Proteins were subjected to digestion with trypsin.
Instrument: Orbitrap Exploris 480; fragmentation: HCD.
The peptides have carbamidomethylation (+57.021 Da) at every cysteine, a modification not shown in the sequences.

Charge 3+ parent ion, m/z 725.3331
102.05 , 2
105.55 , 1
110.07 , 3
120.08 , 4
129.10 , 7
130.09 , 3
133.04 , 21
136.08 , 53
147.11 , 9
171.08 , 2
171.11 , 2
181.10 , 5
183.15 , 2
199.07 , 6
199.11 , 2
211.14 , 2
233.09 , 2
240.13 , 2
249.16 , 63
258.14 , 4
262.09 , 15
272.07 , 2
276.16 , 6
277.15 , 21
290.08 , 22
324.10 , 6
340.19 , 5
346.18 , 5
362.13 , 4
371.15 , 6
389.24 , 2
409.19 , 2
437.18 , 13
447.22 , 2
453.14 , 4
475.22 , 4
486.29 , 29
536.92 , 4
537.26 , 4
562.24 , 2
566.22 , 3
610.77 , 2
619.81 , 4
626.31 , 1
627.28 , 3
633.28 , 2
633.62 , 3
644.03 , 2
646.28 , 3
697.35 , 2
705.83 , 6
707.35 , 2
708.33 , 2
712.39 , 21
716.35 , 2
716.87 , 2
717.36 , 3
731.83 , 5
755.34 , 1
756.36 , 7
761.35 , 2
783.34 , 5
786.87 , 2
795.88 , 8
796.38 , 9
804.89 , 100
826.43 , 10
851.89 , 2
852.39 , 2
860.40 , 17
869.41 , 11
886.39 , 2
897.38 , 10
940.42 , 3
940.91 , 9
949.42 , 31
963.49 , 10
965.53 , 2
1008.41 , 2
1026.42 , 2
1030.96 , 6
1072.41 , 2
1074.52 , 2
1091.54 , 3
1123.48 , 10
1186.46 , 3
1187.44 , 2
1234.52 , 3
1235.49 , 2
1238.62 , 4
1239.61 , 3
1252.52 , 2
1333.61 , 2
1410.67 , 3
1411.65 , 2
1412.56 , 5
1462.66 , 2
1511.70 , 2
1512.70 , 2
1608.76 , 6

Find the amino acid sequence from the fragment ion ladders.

Neutral mass 2172.977 Da (precursor m/z 725.3331, 3+).

y ladder as read from the C-terminus, with water plus a proton (19.018) as the base:
y1 147.11: +128.09 = K
y2 276.16: +129.05 = E
y3 389.24: +113.08 = L/I
y4 486.29: +97.05 = P
y6 712.39: +226.10 = maybe E + P; order not shown
y7 826.43: +114.04 = N
y8 963.49: +137.06 = H
y9 1091.54: +128.05 = Q
y10 1238.62: +147.08 = F
y12 1410.67: +172.05 = maybe D + G; order not shown
y13 1511.70: +101.03 = T
y14 1608.76: +97.06 = P
Going from the last y ion to the whole peptide (MH+): 565.22 = a gap, not read here

b-ion ladder, read starting at the N-terminus, from a single proton (1.007):
b2 277.15: +276.14 = maybe L/I + Y; order not shown
b3 437.18: +160.03 = C(+57.02)

Given the precursor mass, the b ion at 437.18 and the y ion at 1608.76 break bonds that are 129.05 apart: E

These singly charged ions give only part of the sequence: <276.14>CEPT<172.05>FQHN<226.10>PLEK. L = Leu or Ile.

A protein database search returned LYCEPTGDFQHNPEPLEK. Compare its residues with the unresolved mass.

Gap 276.14 -> LY (276.147)
Gap 172.05 -> GD (172.048)
Gap 226.10 -> PE (226.095)
Its calculated mass is 2172.979 Da, and the precursor gives 2172.977.

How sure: 99%
Interpreted peaks: imm E = 102.05, imm H = 110.07, imm F = 120.08, y1-H2O = 129.10, y1-NH3 = 130.09, imm C(cam) = 133.04, imm Y = 136.08, y1 = 147.11, internal-PT-CO = 171.11, internal-PT-H2O = 181.10, internal-PL-CO = 183.15, internal-PT = 199.11, internal-PL = 211.14, a2 = 249.16, y2-H2O = 258.14, internal-CE-CO = 262.09, internal-CE-H2O = 272.07, y2 = 276.16, b2 = 277.15, internal-CE = 290.08, internal-YC = 324.10, internal-EPL = 340.19, internal-PTGD = 371.15, y3 = 389.24, a3 = 409.19, b3 = 437.18, internal-YCE = 453.14, y4 = 486.29, y10++ = 619.81, y16+++ = 633.28, y16+++ isotope = 633.62, internal-PTGDFQ = 646.28, y12++ = 705.83, y6 = 712.39, y13++ = 756.36, y14-H2O++ = 795.88, y14-NH3++ = 796.38, y14++ = 804.89, y7 = 826.43, y15-H2O++ = 860.40, y15++ = 869.41, y16-H2O++ = 940.42, b16-H2O++ = 940.91, y16++ = 949.42, y8 = 963.49, y17++ = 1030.96, y9-NH3 = 1074.52, y9 = 1091.54, y10 = 1238.62, y12 = 1410.67, y13 = 1511.70, y13 isotope = 1512.70, y14 = 1608.76